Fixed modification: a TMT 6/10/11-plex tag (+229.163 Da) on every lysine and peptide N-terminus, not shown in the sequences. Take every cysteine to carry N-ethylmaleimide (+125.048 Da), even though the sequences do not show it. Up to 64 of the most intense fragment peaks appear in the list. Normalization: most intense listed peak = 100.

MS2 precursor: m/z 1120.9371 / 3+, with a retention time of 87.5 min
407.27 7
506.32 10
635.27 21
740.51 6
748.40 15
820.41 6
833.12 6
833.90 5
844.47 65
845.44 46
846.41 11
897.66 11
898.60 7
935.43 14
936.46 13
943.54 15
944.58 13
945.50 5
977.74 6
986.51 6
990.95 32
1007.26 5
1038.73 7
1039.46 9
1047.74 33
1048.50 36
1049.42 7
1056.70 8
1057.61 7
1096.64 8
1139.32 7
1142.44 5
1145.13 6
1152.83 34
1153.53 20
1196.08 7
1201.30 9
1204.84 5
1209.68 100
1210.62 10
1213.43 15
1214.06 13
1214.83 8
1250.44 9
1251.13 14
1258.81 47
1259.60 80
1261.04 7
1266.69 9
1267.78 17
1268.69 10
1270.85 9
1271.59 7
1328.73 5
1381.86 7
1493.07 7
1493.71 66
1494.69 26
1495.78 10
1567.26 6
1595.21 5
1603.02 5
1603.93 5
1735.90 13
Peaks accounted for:
b17^2: 1209.68
b18^2: 1259.60
b22^2: 1493.71
y5: 844.47
b16^2: 1152.83
b14^2: 1047.74
b13^2: 990.95
y17^2: 1213.43
y6: 943.54
b6: 935.43
b11^2: 897.66
y9: 1266.69
y7: 1056.70
b15^2: 1096.64
y10: 1381.86
y7+i: 1057.61
b10^2: 833.12
b5: 820.41
y19^2: 1328.73
y17-H2O^2: 1204.84
Peptide candidates:
#1 FTQVDDNKEEEGEN(+0.98)PLLVPLEEK | very low, 35%
#2 FTQVDDN(+0.98)KEEEGENPLLVPLEEK | very low, 5%
#3 something else | low, 60%
The doubt is over which residue is modified.
Observed mass: 3359.789 Da

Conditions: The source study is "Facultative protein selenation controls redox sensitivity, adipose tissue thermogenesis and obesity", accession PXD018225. Source organism: Mus musculus. Proteolysis: trypsin. Precursors were fragmented using CID; instrument: LTQ Orbitrap Velos. Low-resolution MS/MS; allow 0.5 m/z on fragment masses.